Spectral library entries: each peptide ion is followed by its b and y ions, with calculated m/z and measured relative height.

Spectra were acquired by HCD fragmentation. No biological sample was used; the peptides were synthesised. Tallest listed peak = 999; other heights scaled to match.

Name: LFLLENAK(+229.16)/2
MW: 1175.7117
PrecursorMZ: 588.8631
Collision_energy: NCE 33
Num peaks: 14
261.16 999 b2
345.70 20 y4++
374.24 509 b3
376.28 400 y1
402.24 40 y5++
447.31 320 y2
458.79 50 y6++
487.33 40 b4
561.36 719 y3
616.37 20 b5
690.40 819 y4
803.48 480 y5
916.57 180 y6
1063.63 10 y7

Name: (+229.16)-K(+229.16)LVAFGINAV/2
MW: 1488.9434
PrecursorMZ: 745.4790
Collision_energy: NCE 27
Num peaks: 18
189.12 20 y2
303.17 70 y3
416.25 10 y4
473.27 10 y5
509.35 90 b5++
537.86 190 b6++
587.43 20 b1
594.40 410 b7++
620.34 30 y6
651.42 829 b8++
686.94 999 b9++
691.38 20 y7
700.51 20 b2
799.58 60 b3
870.62 70 b4
1017.69 50 b5
1074.71 30 b6
1187.79 90 b7

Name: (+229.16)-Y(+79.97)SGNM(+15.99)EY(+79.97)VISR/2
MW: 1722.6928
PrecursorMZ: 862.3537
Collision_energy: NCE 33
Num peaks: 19
175.12 909 y1
262.15 999 y2
375.24 539 y3
473.20 689 b1
474.30 340 y4
560.23 320 b2
717.33 390 y5
731.30 549 b4
846.38 210 y6
878.33 140 b5
993.41 100 y7
1007.37 210 b6
1107.45 60 y8
1164.48 90 y9
1250.40 140 b7
1251.51 220 y10
1349.47 120 b8
1462.56 100 b9
1549.59 80 b10